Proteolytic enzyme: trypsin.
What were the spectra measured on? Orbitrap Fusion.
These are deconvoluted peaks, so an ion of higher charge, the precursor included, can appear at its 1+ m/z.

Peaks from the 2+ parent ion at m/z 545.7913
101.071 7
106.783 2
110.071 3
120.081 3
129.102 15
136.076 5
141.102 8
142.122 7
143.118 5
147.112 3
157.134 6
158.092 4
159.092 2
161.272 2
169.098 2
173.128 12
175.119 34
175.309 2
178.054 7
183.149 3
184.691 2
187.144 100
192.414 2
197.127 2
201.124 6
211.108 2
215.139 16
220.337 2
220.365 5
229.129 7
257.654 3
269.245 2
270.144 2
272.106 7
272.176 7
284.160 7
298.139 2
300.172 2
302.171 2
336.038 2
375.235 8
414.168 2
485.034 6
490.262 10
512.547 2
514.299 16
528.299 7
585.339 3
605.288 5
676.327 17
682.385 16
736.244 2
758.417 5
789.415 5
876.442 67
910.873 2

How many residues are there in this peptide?
Residue count: 10.

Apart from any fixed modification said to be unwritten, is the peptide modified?
No.

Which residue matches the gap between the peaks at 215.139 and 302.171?
The step is 87.032; serine (S) has residue mass 87.032 and matches it.

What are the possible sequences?
TISIADDSLR (99%)

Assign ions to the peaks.
* 158.092 = y_1-17
* 173.128 = internal IS-28
* 175.119 = y_1
* 187.144 = a_2
* 197.127 = b_2-18
* 201.124 = internal IS
* 215.139 = b_2
* 284.160 = b_3-18
* 302.171 = b_3
* 375.235 = y_3
* 490.262 = y_4
* 605.288 = y_5
* 676.327 = y_6
* 789.415 = y_7
* 876.442 = y_8

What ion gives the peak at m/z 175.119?
At m/z 175.119 the ion is y_1, which denotes the last residue (R), charge 1+.